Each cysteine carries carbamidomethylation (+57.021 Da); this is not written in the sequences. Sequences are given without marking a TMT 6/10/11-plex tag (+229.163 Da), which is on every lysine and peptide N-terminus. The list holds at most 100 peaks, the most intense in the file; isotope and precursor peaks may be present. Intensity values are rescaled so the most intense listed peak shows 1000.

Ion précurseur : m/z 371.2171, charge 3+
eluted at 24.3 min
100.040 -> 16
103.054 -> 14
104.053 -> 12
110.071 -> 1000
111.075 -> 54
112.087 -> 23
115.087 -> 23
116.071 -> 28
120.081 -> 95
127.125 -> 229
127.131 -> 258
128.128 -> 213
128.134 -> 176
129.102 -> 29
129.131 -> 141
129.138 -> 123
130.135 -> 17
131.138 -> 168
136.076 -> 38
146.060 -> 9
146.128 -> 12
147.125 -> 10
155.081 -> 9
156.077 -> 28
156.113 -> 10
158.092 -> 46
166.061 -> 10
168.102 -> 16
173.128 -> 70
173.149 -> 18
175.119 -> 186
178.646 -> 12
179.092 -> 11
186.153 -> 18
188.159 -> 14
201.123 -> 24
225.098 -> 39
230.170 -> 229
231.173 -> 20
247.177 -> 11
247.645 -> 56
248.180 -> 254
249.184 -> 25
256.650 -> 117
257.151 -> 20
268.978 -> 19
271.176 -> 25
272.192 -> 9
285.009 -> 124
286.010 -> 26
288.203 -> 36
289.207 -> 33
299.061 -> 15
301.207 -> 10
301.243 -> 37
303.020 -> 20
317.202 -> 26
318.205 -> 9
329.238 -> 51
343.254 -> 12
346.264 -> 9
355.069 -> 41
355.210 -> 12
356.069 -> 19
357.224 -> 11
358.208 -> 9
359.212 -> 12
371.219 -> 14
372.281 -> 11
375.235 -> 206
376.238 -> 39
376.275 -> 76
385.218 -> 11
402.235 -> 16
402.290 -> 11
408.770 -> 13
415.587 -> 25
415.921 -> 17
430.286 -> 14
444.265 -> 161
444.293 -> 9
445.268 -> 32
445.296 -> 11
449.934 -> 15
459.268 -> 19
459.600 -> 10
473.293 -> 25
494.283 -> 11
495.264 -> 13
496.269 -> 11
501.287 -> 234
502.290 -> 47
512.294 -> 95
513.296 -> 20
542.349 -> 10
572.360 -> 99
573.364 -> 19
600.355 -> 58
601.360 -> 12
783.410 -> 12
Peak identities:
175.119	y1
288.203	y2
375.235	y3
512.294	y4
256.650	y4++
783.410	y7
329.238	b1
444.265	b2
501.287	b3
600.355	b4
158.092	y1-NH3
271.176	y2-NH3
357.224	y3-H2O
358.208	y3-NH3
494.283	y4-H2O
495.264	y4-NH3
247.645	y4-H2O++
301.243	a1
473.293	a3
572.360	a4
371.219	precursor+++
173.128	int(SL-CO)
201.123	int(SL)
225.098	int(HS)
110.071	imm H
112.087	imm R-NH3
230.170	tag ion
127.125	tag reporter
127.131	tag reporter
128.128	tag reporter
128.134	tag reporter
129.131	tag reporter
129.138	tag reporter
130.135	tag reporter
131.138	tag reporter
111.075	imm H isotope
231.173	tag ion isotope
257.151	y4++ isotope
376.238	y3 isotope
445.268	b2 isotope
502.290	b3 isotope
513.296	y4 isotope
573.364	a4 isotope
601.360	b4 isotope
Sequence: VDGVHSLR (near certain, 99%)
Formula: C45[13C]4H83N14[15N]O14; Precursor mass error: -4.8 ppm; Explained intensity: 76%; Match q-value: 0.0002

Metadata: The protease used was trypsin. Instrument = Q Exactive; fragmentation = HCD.